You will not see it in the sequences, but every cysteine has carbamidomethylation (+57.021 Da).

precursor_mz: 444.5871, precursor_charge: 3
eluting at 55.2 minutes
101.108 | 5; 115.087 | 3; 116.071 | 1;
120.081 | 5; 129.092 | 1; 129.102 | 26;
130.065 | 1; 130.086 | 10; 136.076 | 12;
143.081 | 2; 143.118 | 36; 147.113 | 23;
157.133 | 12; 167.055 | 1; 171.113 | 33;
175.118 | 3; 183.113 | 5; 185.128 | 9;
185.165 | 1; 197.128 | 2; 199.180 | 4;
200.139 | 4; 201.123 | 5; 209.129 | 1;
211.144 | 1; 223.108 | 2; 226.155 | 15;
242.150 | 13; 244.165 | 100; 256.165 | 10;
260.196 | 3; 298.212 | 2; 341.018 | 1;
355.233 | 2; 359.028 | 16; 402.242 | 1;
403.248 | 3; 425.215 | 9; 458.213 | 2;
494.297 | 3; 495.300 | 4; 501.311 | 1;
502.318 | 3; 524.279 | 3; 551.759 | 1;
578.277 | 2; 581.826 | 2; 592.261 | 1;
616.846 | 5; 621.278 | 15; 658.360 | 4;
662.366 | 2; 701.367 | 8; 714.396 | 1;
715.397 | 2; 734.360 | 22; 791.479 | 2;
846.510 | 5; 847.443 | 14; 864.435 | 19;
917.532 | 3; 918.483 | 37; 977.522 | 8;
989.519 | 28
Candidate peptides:
1) VAALIYWRDPK 0.99
Mods: none
Mass error: -0.2 ppm
Neutral mass: 1330.739 Da
Marked peaks:
101.108 | 5 (immonium K); 115.087 | 3 (int(AA-CO)); 116.071 | 1 (none);
120.081 | 5 (none); 129.092 | 1 (none); 129.102 | 26 (y1-H2O);
130.065 | 1 (none); 130.086 | 10 (y1-NH3); 136.076 | 12 (immonium Y);
143.081 | 2 (int(AA)); 143.118 | 36 (a2); 147.113 | 23 (y1);
157.133 | 12 (int(AL-CO)); 167.055 | 1 (none); 171.113 | 33 (b2);
175.118 | 3 (none); 183.113 | 5 (none); 185.128 | 9 (int(AL));
185.165 | 1 (none); 197.128 | 2 (none); 199.180 | 4 (none);
200.139 | 4 (none); 201.123 | 5 (none); 209.129 | 1 (none);
211.144 | 1 (none); 223.108 | 2 (none); 226.155 | 15 (y2-H2O);
242.150 | 13 (b3); 244.165 | 100 (y2); 256.165 | 10 (int(AAL));
260.196 | 3 (none); 298.212 | 2 (int(ALI)); 341.018 | 1 (none);
355.233 | 2 (b4); 359.028 | 16 (none); 402.242 | 1 (none);
403.248 | 3 (none); 425.215 | 9 (none); 458.213 | 2 (int(WRD));
494.297 | 3 (none); 495.300 | 4 (none); 501.311 | 1 (none);
502.318 | 3 (none); 524.279 | 3 (none); 551.759 | 1 (none);
578.277 | 2 (none); 581.826 | 2 (none); 592.261 | 1 (none);
616.846 | 5 (y10^2); 621.278 | 15 (int(YWRD)); 658.360 | 4 (none);
662.366 | 2 (none); 701.367 | 8 (y5); 714.396 | 1 (none);
715.397 | 2 (none); 734.360 | 22 (none); 791.479 | 2 (none);
846.510 | 5 (none); 847.443 | 14 (none); 864.435 | 19 (y6);
917.532 | 3 (none); 918.483 | 37 (none); 977.522 | 8 (y7);
989.519 | 28 (none)

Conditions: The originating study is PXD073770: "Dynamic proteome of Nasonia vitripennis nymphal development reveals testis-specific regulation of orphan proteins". Sample species: Nasonia vitripennis. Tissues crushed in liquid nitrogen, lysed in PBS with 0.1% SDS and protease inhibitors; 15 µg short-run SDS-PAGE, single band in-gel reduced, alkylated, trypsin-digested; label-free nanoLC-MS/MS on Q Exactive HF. The sample was digested using trypsin. Spectra from Q Exactive HF.